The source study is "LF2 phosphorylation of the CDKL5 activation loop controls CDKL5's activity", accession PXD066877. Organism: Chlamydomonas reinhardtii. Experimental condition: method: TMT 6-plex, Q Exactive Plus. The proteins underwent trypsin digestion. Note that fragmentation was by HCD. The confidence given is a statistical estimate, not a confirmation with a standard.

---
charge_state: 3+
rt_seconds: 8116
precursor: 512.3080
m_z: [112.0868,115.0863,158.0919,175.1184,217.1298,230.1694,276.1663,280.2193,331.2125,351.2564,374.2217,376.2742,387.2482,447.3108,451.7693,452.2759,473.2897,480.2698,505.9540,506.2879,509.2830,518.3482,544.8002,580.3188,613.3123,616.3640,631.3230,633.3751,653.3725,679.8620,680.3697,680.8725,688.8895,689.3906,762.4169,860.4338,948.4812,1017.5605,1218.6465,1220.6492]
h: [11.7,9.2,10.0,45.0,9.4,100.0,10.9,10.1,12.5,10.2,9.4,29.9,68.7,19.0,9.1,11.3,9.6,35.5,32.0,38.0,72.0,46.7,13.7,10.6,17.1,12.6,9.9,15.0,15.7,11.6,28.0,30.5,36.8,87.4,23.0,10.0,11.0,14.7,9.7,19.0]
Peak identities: 376.2742 (y1 +K[TMT6plex]), 447.3108 (y2 +A), 518.3482 (y3 +A), 633.3751 (y4 +D), 762.4169 (y5 +E), 948.4812 (y7 +AD), 387.2482 (b3++ +[TMT6plex]-K[TMT6plex]AD), 451.7693 (b4++ +E), 1017.5605 (b5 +D), 509.2830 (b5++), 544.8002 (b6++ +A), 580.3188 (b7++ +A), 230.1694 (tag ion)
Peptide candidates:
  [TMT6plex]-K[TMT6plex]ADEDAAK[TMT6plex] | 99%
Elemental formula: C58[13C]12H118N13[15N]3O21
Error: +3.3 ppm
Matched intensity: 44%
Bonds covered: 6 of 7
Residues whose order the peaks leave open: A2-D3